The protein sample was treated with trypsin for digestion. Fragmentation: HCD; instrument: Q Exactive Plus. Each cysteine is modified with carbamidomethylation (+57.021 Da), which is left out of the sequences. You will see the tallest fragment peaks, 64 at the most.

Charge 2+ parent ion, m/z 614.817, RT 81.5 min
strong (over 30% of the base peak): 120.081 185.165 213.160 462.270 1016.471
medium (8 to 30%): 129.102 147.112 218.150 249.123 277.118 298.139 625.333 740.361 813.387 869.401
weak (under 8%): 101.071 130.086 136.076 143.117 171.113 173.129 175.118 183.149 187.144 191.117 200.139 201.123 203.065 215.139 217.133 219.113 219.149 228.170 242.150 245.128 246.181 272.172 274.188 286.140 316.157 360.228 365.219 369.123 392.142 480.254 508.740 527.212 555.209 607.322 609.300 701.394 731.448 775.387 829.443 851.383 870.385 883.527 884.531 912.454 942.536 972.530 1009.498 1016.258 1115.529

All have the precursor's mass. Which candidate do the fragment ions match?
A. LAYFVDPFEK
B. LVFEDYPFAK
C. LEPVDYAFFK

Option B. The matched b and y ions number 2 for A, 12 for B and 2 for C.

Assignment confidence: 0.99
Annotation:
120.081: Imm-F
129.102: y1-H2O
130.086: y1-NH3
136.076: Imm-Y
147.112: y1
185.165: a2
191.117: internal FA-CO
200.139: y2-H2O
201.123: y2-NH3
213.160: b2
217.133: internal PF-CO
218.150: y2
219.113: internal FA
245.128: internal PF
249.123: internal FE-CO
277.118: internal FE
360.228: b3
365.219: y3
392.142: internal FED
462.270: y4
508.740: y8^2
555.209: internal FEDY
625.333: y5
740.361: y6
869.401: y7
1016.471: y8
1115.529: y9